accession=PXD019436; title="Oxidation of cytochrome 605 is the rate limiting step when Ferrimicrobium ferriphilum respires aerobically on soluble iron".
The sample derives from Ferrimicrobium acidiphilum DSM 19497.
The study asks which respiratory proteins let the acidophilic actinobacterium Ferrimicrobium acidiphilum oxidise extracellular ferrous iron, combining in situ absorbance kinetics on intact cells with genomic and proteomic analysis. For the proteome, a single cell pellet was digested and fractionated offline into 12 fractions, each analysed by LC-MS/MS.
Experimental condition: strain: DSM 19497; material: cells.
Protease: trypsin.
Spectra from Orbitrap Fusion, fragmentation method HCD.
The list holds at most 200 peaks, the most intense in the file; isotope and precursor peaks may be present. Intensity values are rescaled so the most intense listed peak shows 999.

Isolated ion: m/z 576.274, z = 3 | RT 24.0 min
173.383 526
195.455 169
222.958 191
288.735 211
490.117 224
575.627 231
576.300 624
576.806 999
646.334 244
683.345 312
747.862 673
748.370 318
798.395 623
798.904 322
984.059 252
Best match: MTEADSDEKRLEFR (about even)
Fragment assignments: 747.862 [y12(2+)], 798.395 [y13(2+)], 798.904 [y13(2+) 13C], 748.370 [y12(2+) 13C], 683.345 [y11(2+)]